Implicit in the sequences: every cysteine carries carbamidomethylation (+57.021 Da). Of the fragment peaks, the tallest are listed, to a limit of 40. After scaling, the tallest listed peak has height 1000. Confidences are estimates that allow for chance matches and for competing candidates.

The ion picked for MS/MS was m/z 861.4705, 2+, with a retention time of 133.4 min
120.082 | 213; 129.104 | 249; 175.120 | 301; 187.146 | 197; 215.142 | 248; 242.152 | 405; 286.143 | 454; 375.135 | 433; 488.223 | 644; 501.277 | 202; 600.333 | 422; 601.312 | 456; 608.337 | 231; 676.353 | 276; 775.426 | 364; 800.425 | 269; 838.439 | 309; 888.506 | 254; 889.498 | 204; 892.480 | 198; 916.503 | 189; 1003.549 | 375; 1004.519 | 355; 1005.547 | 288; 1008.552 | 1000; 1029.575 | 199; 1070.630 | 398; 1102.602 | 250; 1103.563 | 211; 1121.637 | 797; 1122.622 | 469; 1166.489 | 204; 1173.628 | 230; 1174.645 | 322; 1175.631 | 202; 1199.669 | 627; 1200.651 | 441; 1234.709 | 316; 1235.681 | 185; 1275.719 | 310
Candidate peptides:
  IGDMAILGITESFQVK: 0.90
Mass error: +11.3 ppm
Explained intensity: 37%
Protein match: T-complex protein 1 subunit beta (CCT2, P78371)
Residues: 485-500
Protein's organism: Homo sapiens
Stretches of unproven order: I1-D3, M4-A5, G8-I9, T10-E11, S12-K16
Peak identities: immonium F (120.082), y1-H2O (129.104), b3 (286.143), int. GDMA (375.135), b5 (488.223), b6 (601.312), y5 (608.337), y7 (838.439), y9 (1008.552), y10 (1121.637), y11 (1234.709)

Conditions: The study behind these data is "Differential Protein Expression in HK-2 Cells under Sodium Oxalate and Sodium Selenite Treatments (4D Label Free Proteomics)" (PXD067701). Sample from Homo sapiens. Sample conditions: strain: HK-2; material: cells. The digestion used trypsin. For these measurements the instrument was Q Exactive and fragmentation was done by HCD.